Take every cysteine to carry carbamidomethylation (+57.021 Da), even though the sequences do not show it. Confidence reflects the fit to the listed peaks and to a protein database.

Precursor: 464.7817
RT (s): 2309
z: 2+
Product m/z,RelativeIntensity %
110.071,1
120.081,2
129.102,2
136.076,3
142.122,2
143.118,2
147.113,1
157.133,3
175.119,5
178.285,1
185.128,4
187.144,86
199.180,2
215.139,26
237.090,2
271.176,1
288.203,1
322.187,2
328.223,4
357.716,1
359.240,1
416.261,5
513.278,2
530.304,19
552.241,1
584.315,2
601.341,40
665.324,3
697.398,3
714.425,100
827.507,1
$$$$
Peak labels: 175.12: y1 +R, 288.20: y2 +L, 359.24: y3 +A, 416.26: y4 +G, 530.30: y5 +N, 601.34: y6 +A, 714.43: y7 +L, 357.72: y7++, 827.51: y8 +I, 215.14: b2 +TI, 328.22: b3 +L, 271.18: y2-NH3, 513.28: y5-NH3, 584.32: y6-NH3, 697.40: y7-NH3, 187.14: a2, 157.13: int. LA-CO, 185.13: int. LA
Peptide: TILANGALR 99%
PTMs: none
Chemical formula: C40H73N13O12
Precursor mass error: -1.4 ppm
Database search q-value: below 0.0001
From protein: Translation initiation factor eIF2B subunit beta (EIF2B2, P49770)
Location: 238-246
Precursor neutral mass: 927.549 Da
Order not shown by the fragments: none

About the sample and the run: Sample: Homo sapiens. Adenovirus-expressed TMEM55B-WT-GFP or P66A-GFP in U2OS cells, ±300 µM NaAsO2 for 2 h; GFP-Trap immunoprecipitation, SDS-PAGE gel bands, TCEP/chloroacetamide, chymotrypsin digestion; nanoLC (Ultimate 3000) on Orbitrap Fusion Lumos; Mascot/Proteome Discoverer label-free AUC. Sample conditions: strain: U2OS; material: cells; genotype: overexpression of TMEM55B-GFP; extract: GFP immunoprecipitation, gel bands. Fragmentation: HCD; instrument: Orbitrap Fusion Lumos.